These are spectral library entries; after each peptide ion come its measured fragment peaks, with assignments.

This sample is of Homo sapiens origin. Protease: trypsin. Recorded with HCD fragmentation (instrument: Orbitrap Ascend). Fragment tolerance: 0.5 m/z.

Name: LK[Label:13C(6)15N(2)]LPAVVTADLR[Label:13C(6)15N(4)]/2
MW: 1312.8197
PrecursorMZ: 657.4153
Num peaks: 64
126.99 13
136.04 9
137.12 19
166.10 10
185.12 22 y1
187.11 10
199.09 10
200.13 17
201.04 9
227.05 9
233.12 34 b2-17
235.11 22
240.08 9
250.17 15 b2
257.08 49
261.15 17
268.10 12
277.12 9
278.18 16
285.13 14
298.18 26 y2
314.14 11
340.20 8
349.18 10
363.19 41 b3
364.24 10 b3 isotope
374.11 11
405.20 10
476.23 18 y9^2
500.71 22
502.30 11
518.97 12
519.68 15
524.72 9
529.18 9
532.65 8
567.88 38
573.31 17
585.41 10 y5
629.30 9
641.56 10
661.37 17
674.34 10
684.41 10 y6
686.44 22
713.45 10
774.46 22
783.48 13 y7
786.45 9
854.58 10 y8
883.43 13
900.49 36
901.50 14
903.57 10
951.59 100 y9
952.72 9 y9 isotope
1000.56 40
1029.65 46
1037.44 10
1064.60 13 y10
1101.62 14
1134.57 72
1135.57 67
1136.57 9
Probability: 0.99

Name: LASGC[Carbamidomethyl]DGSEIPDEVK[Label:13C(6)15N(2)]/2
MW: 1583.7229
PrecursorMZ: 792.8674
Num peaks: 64
135.96 23
137.09 14
155.09 6 y1
157.15 15 a2
185.07 19 b2
201.10 6
234.14 7
287.06 5
327.17 7
333.02 6
342.08 19
343.09 7
346.17 8
383.21 14 y3
401.21 7
416.96 6
426.95 7
441.01 14
451.44 5
455.14 7
473.27 7
478.08 6
498.24 8 y4
511.30 6
516.24 11
538.88 13
546.24 6
570.11 5
571.59 10
594.28 7
595.37 100 y5
596.15 6
599.59 9
610.18 6
618.30 7
624.54 6
628.24 7
629.33 10
643.26 6 b7-18
657.39 9 y12^2
661.27 7 b7
665.77 5
685.81 9
693.12 12
708.46 9 y6
752.63 8
766.78 6
774.67 9
775.41 10
806.56 5
837.57 14 y7
851.50 6
877.42 13 b9
924.57 9 y8
977.55 6
981.46 34 y9
990.50 6 b10
1075.62 7
1076.58 13
1077.56 15
1096.51 39 y10
1256.59 10 y11
1313.52 8 y12 or b13-18
1400.61 25 y13
Probability: 0.99

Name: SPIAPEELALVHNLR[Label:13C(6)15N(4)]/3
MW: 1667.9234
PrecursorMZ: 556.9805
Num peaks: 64
147.08 23
157.08 90 a2
159.10 20
173.15 42
175.08 20
181.04 18
183.08 31
185.14 47 y1 or b2
199.04 30
201.10 96
215.04 27
227.02 23
229.15 24
243.14 25
245.06 20
258.09 29
298.12 20 b3 or y2
300.20 20
356.20 23
357.10 20
358.02 20
369.15 18 b4
375.13 19
433.37 21
469.20 22
472.35 30
485.28 33
486.26 22
494.47 22
503.29 43
549.27 35 y4
587.27 26
589.32 22
593.35 19 y10-18^2
598.68 29
618.31 85
648.42 34 y5
649.40 30
650.83 100 y11^2
668.50 27
670.49 53
680.62 39
686.48 41 y12^2 or b13^2
688.32 37
727.58 18
728.45 21
731.44 56
734.55 30
738.35 44
739.42 49
740.61 20
757.45 32
761.51 32 y6
771.60 32
799.36 23
817.36 25
818.31 19
821.55 34
832.55 59 y7
851.51 20
870.56 27
894.45 28
906.58 63
1074.67 23 y9
Probability: 0.99